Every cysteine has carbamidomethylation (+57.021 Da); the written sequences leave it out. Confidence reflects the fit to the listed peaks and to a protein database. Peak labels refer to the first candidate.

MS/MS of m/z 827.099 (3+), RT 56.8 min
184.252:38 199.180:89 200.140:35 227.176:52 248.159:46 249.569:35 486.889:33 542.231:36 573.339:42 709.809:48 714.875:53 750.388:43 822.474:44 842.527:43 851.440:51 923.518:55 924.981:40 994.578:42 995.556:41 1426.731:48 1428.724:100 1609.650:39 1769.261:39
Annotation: {"573.339": "y5", "842.527": "y8 +GLV", "1428.724": "y14", "714.875": "y14++", "750.388": "y15++ +A", "851.440": "y17++ +TT", "924.981": "y18++ +F"}
Shortlist:
- ISSETIFTTAPDTDSAGLVGVNRK: good, 90%
Observed mass: 2478.275 Da

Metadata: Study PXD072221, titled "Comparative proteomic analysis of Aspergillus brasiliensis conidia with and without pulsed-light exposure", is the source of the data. The specimen is from Aspergillus brasiliensis CBS 101740. Sample details: strain: CBS 101740; material: conidia; treatment: untreated control; dose: 0 J/cm2. Proteolysis: trypsin. The instrument in this experiment was Q Exactive HF.